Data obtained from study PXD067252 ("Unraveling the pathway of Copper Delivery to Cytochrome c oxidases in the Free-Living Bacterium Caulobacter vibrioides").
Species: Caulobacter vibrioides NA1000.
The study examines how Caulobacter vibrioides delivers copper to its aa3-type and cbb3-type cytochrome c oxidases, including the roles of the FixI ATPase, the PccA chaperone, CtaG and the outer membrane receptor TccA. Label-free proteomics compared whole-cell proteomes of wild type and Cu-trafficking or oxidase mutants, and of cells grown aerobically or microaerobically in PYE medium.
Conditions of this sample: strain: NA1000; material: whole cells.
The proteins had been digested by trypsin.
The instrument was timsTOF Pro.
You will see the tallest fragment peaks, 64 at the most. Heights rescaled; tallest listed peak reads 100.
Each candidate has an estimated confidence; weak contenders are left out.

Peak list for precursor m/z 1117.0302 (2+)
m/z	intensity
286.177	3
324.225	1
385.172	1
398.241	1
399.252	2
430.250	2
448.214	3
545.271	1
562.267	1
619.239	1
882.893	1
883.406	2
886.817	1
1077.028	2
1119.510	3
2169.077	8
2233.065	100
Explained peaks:
mz,ion
2233.065,precursor
448.214,y4
286.177,b3
Call: TLALAAAM(ox)GNSGQIFAHDSDAR, probability 60%; none of these, probability 40%
Precursor neutral mass: 2232.046 Da